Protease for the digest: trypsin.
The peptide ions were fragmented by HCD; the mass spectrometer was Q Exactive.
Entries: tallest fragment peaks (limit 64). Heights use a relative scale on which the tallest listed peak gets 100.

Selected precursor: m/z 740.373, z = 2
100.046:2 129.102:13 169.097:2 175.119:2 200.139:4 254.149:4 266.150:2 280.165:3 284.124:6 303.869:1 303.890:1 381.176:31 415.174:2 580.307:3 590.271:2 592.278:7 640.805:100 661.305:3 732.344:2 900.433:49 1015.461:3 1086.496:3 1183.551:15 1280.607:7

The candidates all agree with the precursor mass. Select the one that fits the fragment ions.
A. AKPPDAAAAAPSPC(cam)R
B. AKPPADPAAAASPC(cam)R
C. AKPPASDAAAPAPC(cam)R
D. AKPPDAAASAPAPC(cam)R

Answer: B
For the b and y ions, the match counts are 9 for A, 13 for B, 8 for C and 9 for D.

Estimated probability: 0.99
Fragment ions: y13^2+ 640.805, y9 900.433, internal PPAD 381.176, y12 1183.551, y13 1280.607, y12^2+ 592.278, internal PAD 284.124, b2 200.139, b6 580.307, y11 1086.496, y10 1015.461, y6 661.305, b3-NH3 280.165, internal PPA 266.150, y7 732.344, y1 175.119, y5 590.271, y3-NH3 415.174, internal PA 169.097